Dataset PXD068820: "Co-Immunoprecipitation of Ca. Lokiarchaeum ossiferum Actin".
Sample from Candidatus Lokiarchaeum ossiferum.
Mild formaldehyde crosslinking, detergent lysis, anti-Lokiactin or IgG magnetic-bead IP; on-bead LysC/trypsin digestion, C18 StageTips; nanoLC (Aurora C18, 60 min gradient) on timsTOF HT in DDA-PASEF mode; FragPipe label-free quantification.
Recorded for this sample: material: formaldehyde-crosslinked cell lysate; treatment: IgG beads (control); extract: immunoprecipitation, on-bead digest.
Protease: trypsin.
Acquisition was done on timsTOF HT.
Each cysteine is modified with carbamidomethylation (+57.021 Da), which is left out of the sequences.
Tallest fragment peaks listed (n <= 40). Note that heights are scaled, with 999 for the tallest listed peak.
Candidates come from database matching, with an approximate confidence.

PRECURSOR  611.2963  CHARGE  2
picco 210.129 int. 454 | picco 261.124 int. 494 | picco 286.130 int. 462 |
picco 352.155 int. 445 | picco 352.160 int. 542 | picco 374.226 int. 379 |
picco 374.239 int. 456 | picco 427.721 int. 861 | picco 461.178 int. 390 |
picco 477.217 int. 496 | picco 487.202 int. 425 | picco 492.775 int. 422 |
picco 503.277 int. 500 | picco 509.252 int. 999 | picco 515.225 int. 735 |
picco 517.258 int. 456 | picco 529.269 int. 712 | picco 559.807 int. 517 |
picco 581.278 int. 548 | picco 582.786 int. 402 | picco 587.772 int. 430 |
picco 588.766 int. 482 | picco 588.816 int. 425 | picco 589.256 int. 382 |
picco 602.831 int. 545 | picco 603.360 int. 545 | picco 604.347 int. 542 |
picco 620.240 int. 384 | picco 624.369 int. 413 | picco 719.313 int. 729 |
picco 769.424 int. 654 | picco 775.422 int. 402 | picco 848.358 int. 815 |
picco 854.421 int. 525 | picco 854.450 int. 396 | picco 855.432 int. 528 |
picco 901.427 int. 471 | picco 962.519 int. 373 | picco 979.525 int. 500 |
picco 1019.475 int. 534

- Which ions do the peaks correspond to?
  374.239 -> y4, 503.277 -> y5 +E, 427.721 -> y8++ +HDV, 509.252 -> y9++ +Y, 582.786 -> y10++ +F, 620.240 -> b5, 719.313 -> b6 +V, 848.358 -> b7 +E, 352.160 -> int HDV, 515.225 -> int YHDV

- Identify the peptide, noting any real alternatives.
  GFYHDVEIGGK (prob. 0.99)

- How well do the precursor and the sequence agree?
  Calculated m/z 611.2986 implies an error of -3.7 ppm.

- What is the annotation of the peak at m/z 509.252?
  What appears at m/z 509.252 is y9++, namely the last 9 residues (YHDVEIGGK), charge 2+.